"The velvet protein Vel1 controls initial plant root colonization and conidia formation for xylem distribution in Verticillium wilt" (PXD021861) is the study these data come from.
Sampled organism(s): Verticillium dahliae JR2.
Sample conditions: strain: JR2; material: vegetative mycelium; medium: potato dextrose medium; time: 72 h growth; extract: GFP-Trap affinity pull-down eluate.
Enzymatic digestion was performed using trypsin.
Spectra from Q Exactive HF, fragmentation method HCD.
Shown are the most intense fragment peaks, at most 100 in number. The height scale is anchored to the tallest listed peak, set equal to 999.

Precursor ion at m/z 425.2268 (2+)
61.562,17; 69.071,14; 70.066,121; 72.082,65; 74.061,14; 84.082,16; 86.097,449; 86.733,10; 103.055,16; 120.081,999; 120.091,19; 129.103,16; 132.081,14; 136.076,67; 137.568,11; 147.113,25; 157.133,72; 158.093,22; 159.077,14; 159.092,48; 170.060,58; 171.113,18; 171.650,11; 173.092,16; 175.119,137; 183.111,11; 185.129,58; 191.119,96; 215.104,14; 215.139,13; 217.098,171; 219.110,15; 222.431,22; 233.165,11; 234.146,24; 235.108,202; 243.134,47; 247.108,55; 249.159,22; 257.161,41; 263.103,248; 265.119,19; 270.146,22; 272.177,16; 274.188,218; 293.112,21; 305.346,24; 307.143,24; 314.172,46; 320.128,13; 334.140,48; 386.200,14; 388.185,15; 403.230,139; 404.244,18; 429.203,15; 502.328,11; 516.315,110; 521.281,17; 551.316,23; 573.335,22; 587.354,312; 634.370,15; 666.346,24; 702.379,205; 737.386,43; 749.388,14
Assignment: FDALEVR
Probability: 99%
Precursor error: -0.2 ppm | Matched intensity: 72% | From protein: Uncharacterized protein (BJF96_g1750, A0AA44WNY9) | Protein's organism: Verticillium dahliae | Precursor neutral mass: 848.439 Da
Peak identities: y1 175.119, y2 274.188, y3 403.230, y4 516.315, y5 587.354, y6 702.379, b2 263.103, b3 334.140, y1-NH3 158.093, y2-NH3 257.161, y3-NH3 386.200, a2 235.108, int. AL-CO 157.133, int. AL 185.129, int. LE-CO 215.139, int. LE 243.134, int. ALE 314.172, imm. V 72.082, imm. L/I 86.097, imm. F 120.081